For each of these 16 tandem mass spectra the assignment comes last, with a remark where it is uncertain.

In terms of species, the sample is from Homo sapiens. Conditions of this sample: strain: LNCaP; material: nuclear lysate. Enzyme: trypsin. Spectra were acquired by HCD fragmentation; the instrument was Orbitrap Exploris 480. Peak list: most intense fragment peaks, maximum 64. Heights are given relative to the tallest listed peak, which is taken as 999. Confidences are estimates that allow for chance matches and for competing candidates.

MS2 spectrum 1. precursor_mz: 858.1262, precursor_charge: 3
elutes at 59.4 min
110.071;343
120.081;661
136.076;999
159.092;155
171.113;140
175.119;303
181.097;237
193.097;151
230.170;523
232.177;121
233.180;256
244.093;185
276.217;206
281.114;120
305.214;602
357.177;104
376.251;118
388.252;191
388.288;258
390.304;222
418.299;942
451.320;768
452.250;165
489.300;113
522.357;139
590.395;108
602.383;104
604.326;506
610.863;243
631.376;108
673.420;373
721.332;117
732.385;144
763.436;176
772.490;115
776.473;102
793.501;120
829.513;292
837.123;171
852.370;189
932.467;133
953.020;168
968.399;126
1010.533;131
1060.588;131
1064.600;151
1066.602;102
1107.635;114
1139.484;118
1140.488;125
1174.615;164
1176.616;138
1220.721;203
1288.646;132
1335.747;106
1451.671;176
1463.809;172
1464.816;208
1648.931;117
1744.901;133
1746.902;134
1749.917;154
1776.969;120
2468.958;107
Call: (+304.21)-M(+15.99)TDQEAIQDLWQWRK(+304.21)
Confidence: 99%
Molecular formula: C102[13C]14H180N26[15N]4O33S; Calculated mass: 2571.3401 Da; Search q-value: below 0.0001
Labelled peaks:
451.320	y1
793.501	y3
1107.635	y5
1220.721	y6
610.863	y6^2
1335.747	y7
1463.809	y8
1776.969	y11
953.020	y12^2
1010.533	y13^2
452.250	b1
590.395	y2-17
776.473	y3-17
489.300	b2-64
604.326	b3-64
732.385	b4-64
932.467	b6-64
159.092	imm. W
305.214	whole tag
1464.816	y8 isotope

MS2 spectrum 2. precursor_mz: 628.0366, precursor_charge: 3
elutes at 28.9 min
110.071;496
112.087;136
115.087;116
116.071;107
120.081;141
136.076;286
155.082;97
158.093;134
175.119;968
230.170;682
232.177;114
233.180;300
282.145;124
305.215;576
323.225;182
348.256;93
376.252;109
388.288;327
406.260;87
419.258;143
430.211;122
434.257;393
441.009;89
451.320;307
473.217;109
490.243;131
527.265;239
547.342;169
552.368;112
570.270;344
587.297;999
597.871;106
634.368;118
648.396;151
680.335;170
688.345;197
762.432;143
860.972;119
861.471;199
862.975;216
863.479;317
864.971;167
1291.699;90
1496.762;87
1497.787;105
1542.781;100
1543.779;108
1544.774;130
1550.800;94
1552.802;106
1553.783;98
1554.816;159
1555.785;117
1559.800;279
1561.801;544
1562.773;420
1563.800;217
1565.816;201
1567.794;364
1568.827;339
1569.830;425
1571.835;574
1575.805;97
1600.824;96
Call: (+304.21)-ELSQK(+304.21)TPPSMR
Confidence: 90%
Molecular formula: C69[13C]14H142N18[15N]4O24S; Calculated mass: 1881.0639 Da; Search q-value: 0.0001
Labelled peaks:
175.119	y1
490.243	y4
587.297	y5
688.345	y6
434.257	b1
547.342	b2
634.368	b3
762.432	b4
597.871	b5^2
648.396	b6^2
158.093	y1-17
473.217	y4-17
570.270	y5-17
406.260	a1
282.145	int. PPS
112.087	imm. R-17
305.215	whole tag

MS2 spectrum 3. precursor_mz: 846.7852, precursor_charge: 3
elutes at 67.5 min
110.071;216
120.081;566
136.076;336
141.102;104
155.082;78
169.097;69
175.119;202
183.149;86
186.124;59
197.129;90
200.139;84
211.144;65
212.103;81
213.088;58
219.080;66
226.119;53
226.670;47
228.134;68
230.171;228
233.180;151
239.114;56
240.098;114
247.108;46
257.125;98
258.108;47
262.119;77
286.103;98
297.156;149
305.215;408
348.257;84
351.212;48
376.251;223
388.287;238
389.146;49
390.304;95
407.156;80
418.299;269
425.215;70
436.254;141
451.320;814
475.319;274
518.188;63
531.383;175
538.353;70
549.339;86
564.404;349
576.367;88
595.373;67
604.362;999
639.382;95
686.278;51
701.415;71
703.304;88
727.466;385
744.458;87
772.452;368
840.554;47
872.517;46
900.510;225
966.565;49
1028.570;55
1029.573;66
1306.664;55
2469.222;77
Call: (+304.21)-AVEPAQQYDMFNIYIK(+304.21)
Confidence: 99%
Molecular formula: C105[13C]14H182N22[15N]4O32S; Calculated mass: 2537.3485 Da; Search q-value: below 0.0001
Labelled peaks:
451.320	y1
564.404	y2
727.466	y3
840.554	y4
376.251	b1
475.319	b2
604.362	b3
701.415	b4
772.452	b5
900.510	b6
1028.570	b7
1306.664	b9
348.257	a1
576.367	a3
744.458	a5
872.517	a6
141.102	int. PA-28
169.097	int. PA
200.139	int. NI-28
228.134	int. NI
257.125	int. QQ
262.119	int. FN
297.156	int. PAQ
407.156	int. QYD
425.215	int. PAQQ
703.304	int. PAQQYD
120.081	imm. F
136.076	imm. Y
305.215	whole tag
1029.573	b7 isotope

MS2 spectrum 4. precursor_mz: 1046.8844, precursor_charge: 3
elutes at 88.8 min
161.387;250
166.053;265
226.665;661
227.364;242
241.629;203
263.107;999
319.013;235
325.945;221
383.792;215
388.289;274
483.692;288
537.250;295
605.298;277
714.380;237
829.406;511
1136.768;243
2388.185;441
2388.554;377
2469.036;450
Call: (+304.21)-FFDDPM(+15.99)LLELAK(+304.21)QDVVLNYPM(+15.99)
Confidence: 60%
Labelled peaks:
166.053	y1
263.107	y2
714.380	b3
829.406	b4

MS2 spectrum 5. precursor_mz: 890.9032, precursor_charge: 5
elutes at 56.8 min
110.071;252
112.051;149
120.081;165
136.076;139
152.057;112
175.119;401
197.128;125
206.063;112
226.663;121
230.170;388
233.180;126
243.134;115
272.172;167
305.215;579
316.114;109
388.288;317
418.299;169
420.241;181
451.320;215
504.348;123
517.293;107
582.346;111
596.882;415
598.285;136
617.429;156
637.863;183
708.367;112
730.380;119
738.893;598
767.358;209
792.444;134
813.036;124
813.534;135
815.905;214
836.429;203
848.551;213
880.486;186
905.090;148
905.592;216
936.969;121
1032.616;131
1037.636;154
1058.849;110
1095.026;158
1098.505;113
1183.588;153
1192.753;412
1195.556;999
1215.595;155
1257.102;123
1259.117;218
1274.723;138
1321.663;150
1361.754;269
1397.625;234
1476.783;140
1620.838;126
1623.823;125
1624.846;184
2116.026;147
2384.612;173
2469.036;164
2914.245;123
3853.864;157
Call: (+304.21)-AM(+15.99)DEMNGK(+304.21)EIEGEEIEIVLAK(+304.21)PPDK(+304.21)K(+304.21)
Confidence: 90%
Molecular formula: C165[13C]35H334N36[15N]10O60S2; Calculated mass: 4449.4818 Da; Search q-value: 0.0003
Labelled peaks:
451.320	y1
1192.753	y5
596.882	y5^2
813.036	y6^2
848.551	y7^2
905.090	y8^2
767.358	b4
815.905	b9^2
936.969	b11^2
1215.595	b16^2
1321.663	b18^2
305.215	whole tag
813.534	y6^2 isotope
905.592	y8^2 isotope

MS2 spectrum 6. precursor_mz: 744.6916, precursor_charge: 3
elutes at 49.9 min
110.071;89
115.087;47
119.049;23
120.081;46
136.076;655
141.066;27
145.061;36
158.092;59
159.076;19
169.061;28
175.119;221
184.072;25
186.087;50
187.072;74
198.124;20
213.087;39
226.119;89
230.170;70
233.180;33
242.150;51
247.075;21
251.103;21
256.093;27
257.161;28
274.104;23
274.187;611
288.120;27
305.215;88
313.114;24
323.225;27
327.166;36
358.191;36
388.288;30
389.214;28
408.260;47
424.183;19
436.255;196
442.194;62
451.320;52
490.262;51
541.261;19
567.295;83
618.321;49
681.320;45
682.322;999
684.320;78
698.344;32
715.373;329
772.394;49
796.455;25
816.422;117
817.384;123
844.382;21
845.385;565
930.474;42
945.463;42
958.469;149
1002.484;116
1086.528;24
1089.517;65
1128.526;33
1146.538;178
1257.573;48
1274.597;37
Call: (+304.21)-MMDYLQGSGETPQTDVR
Confidence: 99%
Molecular formula: C87[13C]7H151N23[15N]2O33S2; Calculated mass: 2231.0523 Da; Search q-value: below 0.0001
Labelled peaks:
175.119	y1
274.187	y2
389.214	y3
490.262	y4
618.321	y5
715.373	y6
358.191	y6^2
816.422	y7
945.463	y8
1002.484	y9
1089.517	y10
1146.538	y11
1274.597	y12
436.255	b1
567.295	b2
682.322	b3
845.385	b4
958.469	b5
1086.528	b6
158.092	y1-17
257.161	y2-17
698.344	y6-17
1128.526	y11-18
1257.573	y12-17
408.260	a1
930.474	a5
145.061	int. GS
159.076	int. GE-28
169.061	int. GE-18
186.087	int. QG
187.072	int. GE
198.124	int. PQ-28
226.119	int. PQ
242.150	int. LQ
247.075	int. MD
256.093	int. SGE-18
274.104	int. SGE
288.120	int. GET
327.166	int. TPQ
442.194	int. PQTD
541.261	int. PQTDV
136.076	imm. Y
305.215	whole tag

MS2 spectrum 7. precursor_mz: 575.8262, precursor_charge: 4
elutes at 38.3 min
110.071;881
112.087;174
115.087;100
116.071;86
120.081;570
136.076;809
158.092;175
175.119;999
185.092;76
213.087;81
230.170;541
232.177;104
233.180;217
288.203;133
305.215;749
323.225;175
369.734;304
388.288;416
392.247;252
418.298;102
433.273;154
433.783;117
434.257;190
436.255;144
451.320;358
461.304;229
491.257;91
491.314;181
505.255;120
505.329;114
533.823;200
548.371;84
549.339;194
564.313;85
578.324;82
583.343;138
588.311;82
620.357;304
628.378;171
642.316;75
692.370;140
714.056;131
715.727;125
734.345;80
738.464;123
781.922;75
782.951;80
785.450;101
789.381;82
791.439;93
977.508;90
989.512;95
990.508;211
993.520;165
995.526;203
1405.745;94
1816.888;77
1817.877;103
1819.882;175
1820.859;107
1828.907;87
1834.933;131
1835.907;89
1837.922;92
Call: (+304.21)-EAK(+304.21)EYFADMK(+304.21)R
Confidence: 90%
Molecular formula: C85[13C]21H169N19[15N]6O28S; Calculated mass: 2299.2816 Da; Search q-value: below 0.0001
Labelled peaks:
175.119	y1
738.464	y3
369.734	y3^2
434.257	b1
533.823	b4^2
781.922	b8^2
158.092	y1-17
112.087	imm. R-17
120.081	imm. F
136.076	imm. Y
305.215	whole tag

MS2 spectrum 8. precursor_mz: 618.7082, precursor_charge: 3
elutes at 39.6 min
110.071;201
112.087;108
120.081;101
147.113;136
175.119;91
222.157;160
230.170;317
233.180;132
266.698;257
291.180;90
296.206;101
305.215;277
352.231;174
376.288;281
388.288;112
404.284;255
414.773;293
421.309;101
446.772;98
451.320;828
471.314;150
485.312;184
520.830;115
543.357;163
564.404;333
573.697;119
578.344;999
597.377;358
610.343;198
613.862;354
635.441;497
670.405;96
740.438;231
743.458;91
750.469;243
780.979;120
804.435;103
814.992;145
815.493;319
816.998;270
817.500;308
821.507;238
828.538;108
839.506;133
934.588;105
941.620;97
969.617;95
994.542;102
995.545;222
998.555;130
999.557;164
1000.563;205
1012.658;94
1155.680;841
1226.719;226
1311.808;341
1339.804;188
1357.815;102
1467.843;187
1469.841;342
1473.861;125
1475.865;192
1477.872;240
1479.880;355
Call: (+304.21)-VRM(+15.99)NVLADALK(+304.21)
Confidence: 99%
Molecular formula: C69[13C]14H146N18[15N]4O22S; Calculated mass: 1853.1054 Da; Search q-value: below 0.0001
Labelled peaks:
451.320	y1
564.404	y2
635.441	y3
750.469	y4
821.507	y5
934.588	y6
404.284	b1
610.343	b8^2
543.357	b2-17
804.435	b4-17
969.617	b6-64
1155.680	b8-64
1226.719	b9-64
1339.804	b10-64
376.288	a1
597.377	p-64^3
112.087	imm. R-17
305.215	whole tag

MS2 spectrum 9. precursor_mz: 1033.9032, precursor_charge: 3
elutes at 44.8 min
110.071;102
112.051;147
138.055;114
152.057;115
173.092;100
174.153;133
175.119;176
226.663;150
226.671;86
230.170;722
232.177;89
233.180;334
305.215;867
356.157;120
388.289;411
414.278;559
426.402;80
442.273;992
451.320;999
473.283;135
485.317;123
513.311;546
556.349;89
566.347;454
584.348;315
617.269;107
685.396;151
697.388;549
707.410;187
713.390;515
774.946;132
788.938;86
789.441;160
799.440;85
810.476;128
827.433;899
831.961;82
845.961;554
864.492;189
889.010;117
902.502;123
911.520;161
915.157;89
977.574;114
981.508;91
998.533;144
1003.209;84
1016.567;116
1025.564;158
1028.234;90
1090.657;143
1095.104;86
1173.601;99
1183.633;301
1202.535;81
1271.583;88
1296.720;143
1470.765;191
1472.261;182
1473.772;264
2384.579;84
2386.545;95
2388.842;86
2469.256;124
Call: (+304.21)-HAAENPGK(+304.21)YNILGTNTIMDK(+304.21)
Confidence: 99%
Molecular formula: C118[13C]21H226N30[15N]6O40S; Calculated mass: 3098.7004 Da; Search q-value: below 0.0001
Labelled peaks:
451.320	y1
566.347	y2
697.388	y3
810.476	y4
911.520	y5
1025.564	y6
1183.633	y8
1296.720	y9
442.273	b1
513.311	b2
584.348	b3
713.390	b4
827.433	b5
981.508	b7
707.410	b8^2
788.938	b9^2
845.961	b10^2
902.502	b11^2
1095.104	b15^2
414.278	a1
485.317	a2
556.349	a3
685.396	a4
799.440	a5
1028.234	p-17^3
864.492	int. PGK(+304.21)YN
977.574	int. PGK(+304.21)YNI
110.071	imm. H
305.215	whole tag
789.441	b9^2 isotope

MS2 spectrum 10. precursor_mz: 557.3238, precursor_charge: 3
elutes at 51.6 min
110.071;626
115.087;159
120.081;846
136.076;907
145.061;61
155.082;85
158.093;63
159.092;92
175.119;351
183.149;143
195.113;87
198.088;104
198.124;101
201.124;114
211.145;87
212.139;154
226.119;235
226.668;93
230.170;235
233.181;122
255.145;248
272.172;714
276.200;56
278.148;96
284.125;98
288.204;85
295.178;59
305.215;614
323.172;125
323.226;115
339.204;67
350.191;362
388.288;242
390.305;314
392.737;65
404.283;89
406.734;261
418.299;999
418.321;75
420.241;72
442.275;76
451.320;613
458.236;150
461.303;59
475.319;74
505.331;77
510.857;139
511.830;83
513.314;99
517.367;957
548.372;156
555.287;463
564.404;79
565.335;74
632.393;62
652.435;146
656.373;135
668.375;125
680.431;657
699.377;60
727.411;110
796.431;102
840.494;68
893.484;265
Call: (+304.21)-IVYPPQLPGEPR
Confidence: 99%
Molecular formula: C72[13C]7H125N17[15N]2O20; Calculated mass: 1668.9524 Da; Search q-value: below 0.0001
Labelled peaks:
175.119	y1
272.172	y2
458.236	y4
555.287	y5
278.148	y5^2
668.375	y6
796.431	y7
893.484	y8
418.299	b1
517.367	b2
680.431	b3
158.093	y1-17
255.145	y2-17
390.305	a1
652.435	a3
155.082	int. PG
183.149	int. LP-28
195.113	int. PP
198.124	int. PQ-28
211.145	int. LP
226.119	int. PQ
284.125	int. PGE
323.172	int. PPQ
339.204	int. PQL
136.076	imm. Y
305.215	whole tag

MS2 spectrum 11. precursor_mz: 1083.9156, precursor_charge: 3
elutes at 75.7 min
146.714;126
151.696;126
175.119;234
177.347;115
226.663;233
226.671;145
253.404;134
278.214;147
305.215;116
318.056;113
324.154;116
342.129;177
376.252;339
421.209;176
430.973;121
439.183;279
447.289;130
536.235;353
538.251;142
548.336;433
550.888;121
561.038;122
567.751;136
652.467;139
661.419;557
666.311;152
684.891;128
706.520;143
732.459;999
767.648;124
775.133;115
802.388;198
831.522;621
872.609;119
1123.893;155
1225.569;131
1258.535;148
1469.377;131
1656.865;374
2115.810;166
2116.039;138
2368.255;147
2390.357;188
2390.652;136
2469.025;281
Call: (+304.21)-AATLAVPPPEDVQPSAQQLELLELEMR
Confidence: 90%
Molecular formula: C137[13C]7H238N34[15N]2O46S; Calculated mass: 3248.7287 Da; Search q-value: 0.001
Labelled peaks:
175.119	y1
1656.865	y14
376.252	b1
447.289	b2
548.336	b3
661.419	b4
732.459	b5
831.522	b6
324.154	int. PPE
342.129	int. PED
421.209	int. PPPE
439.183	int. PPED
536.235	int. PPPED
538.251	int. PPEDV
666.311	int. PPEDVQ
305.215	whole tag

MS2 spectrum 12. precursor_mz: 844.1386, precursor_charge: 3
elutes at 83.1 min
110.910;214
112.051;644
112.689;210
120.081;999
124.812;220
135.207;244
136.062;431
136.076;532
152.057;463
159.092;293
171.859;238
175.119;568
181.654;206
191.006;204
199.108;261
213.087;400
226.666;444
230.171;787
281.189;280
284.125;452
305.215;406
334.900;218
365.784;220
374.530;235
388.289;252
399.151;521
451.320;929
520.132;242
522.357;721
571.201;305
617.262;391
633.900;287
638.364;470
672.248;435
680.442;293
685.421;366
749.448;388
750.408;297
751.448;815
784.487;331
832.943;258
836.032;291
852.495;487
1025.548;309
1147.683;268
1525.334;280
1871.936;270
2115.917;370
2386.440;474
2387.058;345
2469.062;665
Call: (+304.21)-FWITNGPDADVLIVYAK(+304.21)
Confidence: 90%
Molecular formula: C108[13C]14H186N22[15N]4O31; Calculated mass: 2529.4128 Da; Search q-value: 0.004
Labelled peaks:
451.320	y1
522.357	y2
685.421	y3
784.487	y4
638.364	b2
751.448	b3
852.495	b4
284.125	int. PDA
399.151	int. PDAD
120.081	imm. F
136.076	imm. Y
159.092	imm. W
305.215	whole tag

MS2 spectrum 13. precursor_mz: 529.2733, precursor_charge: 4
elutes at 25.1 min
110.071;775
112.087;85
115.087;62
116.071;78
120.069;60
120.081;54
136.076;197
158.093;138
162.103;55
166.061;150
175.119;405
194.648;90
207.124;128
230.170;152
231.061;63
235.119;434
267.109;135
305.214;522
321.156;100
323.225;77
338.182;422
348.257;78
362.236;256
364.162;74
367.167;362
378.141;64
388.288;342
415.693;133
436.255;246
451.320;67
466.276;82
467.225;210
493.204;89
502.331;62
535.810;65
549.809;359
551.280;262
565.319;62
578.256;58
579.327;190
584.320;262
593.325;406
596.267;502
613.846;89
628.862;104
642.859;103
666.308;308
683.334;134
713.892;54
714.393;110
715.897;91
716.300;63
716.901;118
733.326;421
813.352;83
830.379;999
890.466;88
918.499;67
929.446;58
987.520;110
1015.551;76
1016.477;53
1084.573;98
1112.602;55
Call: (+304.21)-MDDK(+304.21)SVPHEEYR
Confidence: 99%
Molecular formula: C79[13C]14H146N20[15N]4O29S; Calculated mass: 2113.0759 Da; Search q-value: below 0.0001
Labelled peaks:
175.119	y1
338.182	y2
467.225	y3
596.267	y4
733.326	y5
367.167	y5^2
830.379	y6
415.693	y6^2
929.446	y7
1016.477	y8
436.255	b1
551.280	b2
666.308	b3
549.809	b4^2
593.325	b5^2
642.859	b6^2
158.093	y1-17
321.156	y2-17
578.256	y4-18
716.300	y5-17
813.352	y6-17
584.320	b5-18^2
207.124	int. PH-28
231.061	int. DD
235.119	int. PH
267.109	int. HE
364.162	int. PHE
493.204	int. PHEE
110.071	imm. H
112.087	imm. R-17
136.076	imm. Y
305.214	whole tag

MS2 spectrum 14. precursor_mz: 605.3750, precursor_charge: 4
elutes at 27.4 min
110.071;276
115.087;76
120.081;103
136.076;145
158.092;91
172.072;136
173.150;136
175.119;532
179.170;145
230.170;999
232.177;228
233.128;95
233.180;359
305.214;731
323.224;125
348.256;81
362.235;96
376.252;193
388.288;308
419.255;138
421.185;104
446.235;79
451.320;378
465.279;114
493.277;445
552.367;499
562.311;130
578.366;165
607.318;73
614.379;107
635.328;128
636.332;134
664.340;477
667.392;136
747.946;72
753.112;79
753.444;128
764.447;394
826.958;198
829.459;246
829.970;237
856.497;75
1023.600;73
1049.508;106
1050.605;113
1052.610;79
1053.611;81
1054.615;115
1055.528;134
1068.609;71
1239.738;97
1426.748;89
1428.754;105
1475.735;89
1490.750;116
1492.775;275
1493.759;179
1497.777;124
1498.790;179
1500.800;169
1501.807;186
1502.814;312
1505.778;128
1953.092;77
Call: (+304.21)-AGEK(+304.21)VEK(+304.21)PDTK(+304.21)
Confidence: 90%
Molecular formula: C83[13C]28H188N18[15N]8O31; Calculated mass: 2417.4636 Da; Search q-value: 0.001
Labelled peaks:
451.320	y1
552.367	y2
667.392	y3
764.447	y4
376.252	b1
562.311	b3
348.256	a1
305.214	whole tag

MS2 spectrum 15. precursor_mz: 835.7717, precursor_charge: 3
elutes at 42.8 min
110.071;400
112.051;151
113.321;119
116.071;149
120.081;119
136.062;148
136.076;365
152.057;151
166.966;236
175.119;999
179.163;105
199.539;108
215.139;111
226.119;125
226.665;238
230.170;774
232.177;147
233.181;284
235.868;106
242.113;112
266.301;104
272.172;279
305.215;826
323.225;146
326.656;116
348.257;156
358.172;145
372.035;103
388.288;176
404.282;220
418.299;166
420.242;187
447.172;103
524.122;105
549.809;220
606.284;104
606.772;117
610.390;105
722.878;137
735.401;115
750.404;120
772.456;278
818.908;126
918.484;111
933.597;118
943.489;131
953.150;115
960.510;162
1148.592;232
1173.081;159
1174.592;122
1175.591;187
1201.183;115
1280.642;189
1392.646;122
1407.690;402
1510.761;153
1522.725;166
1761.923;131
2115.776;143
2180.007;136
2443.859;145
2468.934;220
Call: (+304.21)-DMK(+304.21)DQMSTSSVQALAER
Confidence: 90%
Molecular formula: C91[13C]14H179N25[15N]4O36S2; Calculated mass: 2504.2860 Da; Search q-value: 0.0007
Labelled peaks:
175.119	y1
960.510	y9
1148.592	y11
1407.690	y13
1522.725	y14
420.242	b1
549.809	b4^2
722.878	b7^2
358.172	y3-17
943.489	y9-17
305.215	whole tag

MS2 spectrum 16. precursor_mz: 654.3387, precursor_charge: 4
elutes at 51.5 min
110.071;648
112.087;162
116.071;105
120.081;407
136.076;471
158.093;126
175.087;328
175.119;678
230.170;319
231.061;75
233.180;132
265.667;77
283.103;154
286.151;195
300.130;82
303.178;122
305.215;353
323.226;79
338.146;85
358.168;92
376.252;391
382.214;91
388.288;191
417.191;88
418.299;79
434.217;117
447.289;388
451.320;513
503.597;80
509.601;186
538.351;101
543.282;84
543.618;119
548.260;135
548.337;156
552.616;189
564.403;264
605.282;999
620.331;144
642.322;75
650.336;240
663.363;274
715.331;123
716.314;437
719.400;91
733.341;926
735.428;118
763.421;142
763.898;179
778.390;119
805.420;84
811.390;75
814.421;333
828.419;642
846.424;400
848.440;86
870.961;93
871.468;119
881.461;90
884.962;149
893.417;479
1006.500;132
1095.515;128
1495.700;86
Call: (+304.21)-AATDDDLHRINELIQGNMQR
Confidence: 99%
Molecular formula: C102[13C]7H181N33[15N]2O37S; Calculated mass: 2613.3254 Da; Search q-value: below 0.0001
Labelled peaks:
175.119	y1
303.178	y2
434.217	y3
548.260	y4
605.282	y5
733.341	y6
846.424	y7
376.252	b1
447.289	b2
548.337	b3
663.363	b4
778.390	b5
893.417	b6
1006.500	b7
650.336	b9^2
763.898	b11^2
509.601	b11^3
828.419	b12^2
552.616	b12^3
884.962	b13^2
158.093	y1-17
286.151	y2-17
417.191	y3-17
716.314	y6-17
231.061	int. DD
300.130	int. QGN
110.071	imm. H
112.087	imm. R-17
305.215	whole tag